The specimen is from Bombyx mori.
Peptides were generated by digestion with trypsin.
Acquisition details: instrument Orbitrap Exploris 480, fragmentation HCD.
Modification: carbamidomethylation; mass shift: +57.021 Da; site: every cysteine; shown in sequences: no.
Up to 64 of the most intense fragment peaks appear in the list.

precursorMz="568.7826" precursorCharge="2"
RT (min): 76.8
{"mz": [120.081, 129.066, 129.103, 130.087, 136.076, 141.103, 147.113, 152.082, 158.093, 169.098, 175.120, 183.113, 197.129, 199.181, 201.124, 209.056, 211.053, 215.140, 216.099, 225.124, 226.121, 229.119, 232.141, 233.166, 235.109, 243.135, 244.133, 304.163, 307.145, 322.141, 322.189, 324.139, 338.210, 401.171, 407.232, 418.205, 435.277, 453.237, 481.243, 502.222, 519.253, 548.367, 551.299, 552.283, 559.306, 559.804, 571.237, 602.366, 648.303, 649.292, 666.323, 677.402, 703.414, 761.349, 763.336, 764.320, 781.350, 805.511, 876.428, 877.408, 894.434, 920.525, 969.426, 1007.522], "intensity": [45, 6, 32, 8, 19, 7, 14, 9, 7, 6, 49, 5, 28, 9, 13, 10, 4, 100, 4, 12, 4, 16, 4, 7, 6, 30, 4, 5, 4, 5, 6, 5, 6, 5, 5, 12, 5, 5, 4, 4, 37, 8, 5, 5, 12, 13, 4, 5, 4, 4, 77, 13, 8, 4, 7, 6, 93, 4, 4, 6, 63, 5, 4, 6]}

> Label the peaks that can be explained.
- 175.120: y1+
- 304.163: y2+
- 418.205: y3+
- 519.253: y4+
- 666.323: y5+
- 781.350: y6+
- 894.434: y7+
- 1007.522: y8+
- 243.135: b2+
- 158.093: y1-NH3+
- 502.222: y4-NH3+
- 649.292: y5-NH3+
- 763.336: y6-H2O+
- 764.320: y6-NH3+
- 876.428: y7-H2O+
- 877.408: y7-NH3+
- 225.124: b2-H2O+
- 338.210: b3-H2O+
- 453.237: b4-H2O+
- 215.140: a2+
- 201.124: LD-CO internal
- 216.099: TN internal
- 229.119: LD internal
- 120.081: imm. F

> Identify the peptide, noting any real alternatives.
ELLDFTNER (confidence 99%)

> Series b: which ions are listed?
b2.

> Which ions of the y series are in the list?
y1, y2, y3, y4, y5, y6, y7 and y8.